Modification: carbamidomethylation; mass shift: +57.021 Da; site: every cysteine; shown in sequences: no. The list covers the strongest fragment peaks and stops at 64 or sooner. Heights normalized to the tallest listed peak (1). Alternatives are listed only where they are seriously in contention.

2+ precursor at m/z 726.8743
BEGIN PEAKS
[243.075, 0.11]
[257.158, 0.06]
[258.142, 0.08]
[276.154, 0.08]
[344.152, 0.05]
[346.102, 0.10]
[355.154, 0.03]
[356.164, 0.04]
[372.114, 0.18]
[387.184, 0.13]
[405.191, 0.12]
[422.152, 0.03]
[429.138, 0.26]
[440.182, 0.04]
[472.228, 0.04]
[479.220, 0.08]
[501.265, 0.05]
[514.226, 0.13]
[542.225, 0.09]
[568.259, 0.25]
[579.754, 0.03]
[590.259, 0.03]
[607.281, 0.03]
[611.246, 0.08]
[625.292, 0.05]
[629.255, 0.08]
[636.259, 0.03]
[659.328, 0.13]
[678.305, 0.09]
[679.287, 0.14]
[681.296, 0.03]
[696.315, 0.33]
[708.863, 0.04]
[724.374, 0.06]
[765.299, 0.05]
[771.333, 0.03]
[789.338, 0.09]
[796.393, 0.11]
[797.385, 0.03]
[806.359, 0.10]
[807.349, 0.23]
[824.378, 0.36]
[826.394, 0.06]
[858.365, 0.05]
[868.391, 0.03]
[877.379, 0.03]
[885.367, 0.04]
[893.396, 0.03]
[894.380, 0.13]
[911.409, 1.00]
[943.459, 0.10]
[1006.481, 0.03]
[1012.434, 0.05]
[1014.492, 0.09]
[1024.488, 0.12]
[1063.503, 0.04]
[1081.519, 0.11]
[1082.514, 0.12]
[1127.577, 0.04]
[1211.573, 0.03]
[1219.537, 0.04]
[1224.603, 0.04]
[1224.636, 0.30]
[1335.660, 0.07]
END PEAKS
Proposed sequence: VEPLAFHGTPEQK [high]
Mods: none; Calculated mass: 1451.7409 Da; Mass error: -4.7 ppm; Intensity explained: 18%; Organism: Mus musculus; Measured neutral mass: 1451.734 Da
Peak assignments: 501.27 -> y4, 659.33 -> y6, 796.39 -> y7, 943.46 -> y8, 472.23 -> y8++, 1014.49 -> y9, 1127.58 -> y10, 1224.64 -> y11, 257.16 -> y2-H2O, 258.14 -> y2-NH3, 387.18 -> y3-NH3, 1335.66 -> y12-H2O

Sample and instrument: Organism of origin: Mus musculus. The sample: material: sperm from caudal epididymis; time: 8 weeks old; multiplexed genotypes: Tmem232 knockout and wild type. Digested with trypsin. MS instrument: timsTOF Pro. Note that fragments of known charge are reported as if singly charged.